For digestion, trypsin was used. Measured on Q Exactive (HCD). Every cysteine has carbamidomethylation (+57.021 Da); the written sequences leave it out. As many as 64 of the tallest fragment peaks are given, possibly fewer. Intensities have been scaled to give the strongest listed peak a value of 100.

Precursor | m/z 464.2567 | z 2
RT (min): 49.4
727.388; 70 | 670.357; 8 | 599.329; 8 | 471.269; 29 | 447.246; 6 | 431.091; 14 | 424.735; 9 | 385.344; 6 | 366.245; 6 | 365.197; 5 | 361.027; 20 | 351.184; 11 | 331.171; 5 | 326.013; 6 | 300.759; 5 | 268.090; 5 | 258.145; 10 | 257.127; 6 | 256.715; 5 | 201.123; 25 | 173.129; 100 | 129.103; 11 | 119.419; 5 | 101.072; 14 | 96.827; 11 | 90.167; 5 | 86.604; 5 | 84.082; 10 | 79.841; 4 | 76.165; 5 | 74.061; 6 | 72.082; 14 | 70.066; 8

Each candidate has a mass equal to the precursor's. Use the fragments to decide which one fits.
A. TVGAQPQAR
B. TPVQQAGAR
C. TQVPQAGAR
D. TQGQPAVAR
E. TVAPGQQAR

A, which is TVGAQPQAR. Matched b and y ion counts: 6 for A, 1 for B, 1 for C, 0 for D and 2 for E.

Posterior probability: 95%
Peaks accounted for:
- y4+, 471.269
- y5+, 599.329
- y6+, 670.357
- y7+, 727.388
- b2+, 201.123
- b3+, 258.145
- a1+, 74.061
- a2+, 173.129
- int(GAQ), 257.127
- immonium P, 70.066
- immonium V, 72.082
- immonium Q, 101.072